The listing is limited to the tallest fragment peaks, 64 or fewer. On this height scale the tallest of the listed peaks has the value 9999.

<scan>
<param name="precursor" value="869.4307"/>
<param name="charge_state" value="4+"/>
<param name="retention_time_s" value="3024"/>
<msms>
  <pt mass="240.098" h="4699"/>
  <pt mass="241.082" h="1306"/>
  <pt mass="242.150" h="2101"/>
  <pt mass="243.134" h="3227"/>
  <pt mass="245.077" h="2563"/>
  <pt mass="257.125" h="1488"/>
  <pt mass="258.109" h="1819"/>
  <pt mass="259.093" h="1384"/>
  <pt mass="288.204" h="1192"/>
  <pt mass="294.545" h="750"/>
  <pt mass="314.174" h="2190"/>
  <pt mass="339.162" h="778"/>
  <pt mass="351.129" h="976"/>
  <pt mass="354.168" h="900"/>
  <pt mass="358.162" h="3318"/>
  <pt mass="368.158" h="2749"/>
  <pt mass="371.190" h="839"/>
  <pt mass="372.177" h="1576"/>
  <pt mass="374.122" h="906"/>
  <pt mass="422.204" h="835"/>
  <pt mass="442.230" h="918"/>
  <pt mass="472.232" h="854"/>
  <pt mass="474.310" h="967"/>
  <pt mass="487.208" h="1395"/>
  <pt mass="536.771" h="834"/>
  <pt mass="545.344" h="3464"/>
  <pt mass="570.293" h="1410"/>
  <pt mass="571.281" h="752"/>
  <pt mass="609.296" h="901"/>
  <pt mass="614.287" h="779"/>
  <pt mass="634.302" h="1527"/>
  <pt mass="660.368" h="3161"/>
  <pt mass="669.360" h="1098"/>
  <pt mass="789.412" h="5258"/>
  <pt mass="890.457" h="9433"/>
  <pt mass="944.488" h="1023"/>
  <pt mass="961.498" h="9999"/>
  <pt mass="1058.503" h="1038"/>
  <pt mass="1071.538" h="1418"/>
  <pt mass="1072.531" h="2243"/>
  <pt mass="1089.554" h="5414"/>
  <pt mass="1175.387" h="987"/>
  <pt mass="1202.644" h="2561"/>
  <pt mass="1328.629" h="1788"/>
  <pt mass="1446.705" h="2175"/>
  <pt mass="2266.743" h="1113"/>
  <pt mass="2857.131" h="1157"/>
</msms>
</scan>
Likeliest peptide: ALEQQVEEMKTQLEELEDELQATEDAK[+58.0055]LR (75%)
Neutral mass: 3473.694 Da
Ion assignments:
240.098,internal EQ-H2O
241.082,internal EE-H2O
242.150,internal QL
243.134,internal LE
245.077,internal ED
257.125,internal QQ
258.109,internal EQ
259.093,internal EE
288.204,y2
314.174,b3
354.168,internal LEE-H2O
358.162,internal VEE
372.177,internal LEE
374.122,internal EDE
442.230,b4
474.310,y3
487.208,internal ELED
536.771,y9-NH3++
545.344,y4
570.293,b5
660.368,y5
669.360,b6
789.412,y6
890.457,y7
961.498,y8
1058.503,b9
1071.538,y9-H2O
1072.531,y9-NH3
1089.554,y9
1202.644,y10
1446.705,y12

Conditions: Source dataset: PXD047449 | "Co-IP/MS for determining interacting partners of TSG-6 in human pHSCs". The sample analysed here came from Homo sapiens. Sample details: material: primary hepatic stellate cells; treatment: vehicle (PBS); time: 1 h; extract: anti-His tag co-immunoprecipitation. Proteins were subjected to digestion with trypsin. Mass spectrometer: Orbitrap Fusion. Fragmentation method: HCD.